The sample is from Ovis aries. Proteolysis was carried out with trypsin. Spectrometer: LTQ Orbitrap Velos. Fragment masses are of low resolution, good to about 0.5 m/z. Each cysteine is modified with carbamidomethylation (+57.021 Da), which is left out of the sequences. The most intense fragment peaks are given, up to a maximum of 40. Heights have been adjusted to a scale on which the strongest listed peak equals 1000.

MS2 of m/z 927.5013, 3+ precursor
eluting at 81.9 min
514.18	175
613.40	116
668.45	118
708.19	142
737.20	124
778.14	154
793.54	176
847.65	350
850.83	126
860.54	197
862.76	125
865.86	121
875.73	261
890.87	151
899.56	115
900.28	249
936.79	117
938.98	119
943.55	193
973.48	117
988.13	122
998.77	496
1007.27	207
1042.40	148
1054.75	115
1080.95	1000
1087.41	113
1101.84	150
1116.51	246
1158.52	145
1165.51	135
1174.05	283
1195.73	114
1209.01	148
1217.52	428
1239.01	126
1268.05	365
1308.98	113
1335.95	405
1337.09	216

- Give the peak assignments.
  y8 875.73 | y10 +LI 1101.84 | y11 +H 1239.01 | y12 +P 1335.95 | y12^2+ 668.45 | y13^2+ +H 737.20 | y14^2+ +L 793.54 | y17^2+ +ALD 943.55 | y18^2+ +Q 1007.27 | y19^2+ +F 1080.95 | y20^2+ +A 1116.51 | y21^2+ +D 1174.05 | y22^2+ +S 1217.52 | y23^2+ +T 1268.05 | b11 1195.73 | b18-H2O^2+ 988.13 | b12 or b24-H2O^2+ 1308.98 | y12 13C 1337.09

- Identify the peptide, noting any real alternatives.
  VFTSDAFQALDLHPHLISTINTVLK
Estimated confidence: 0.99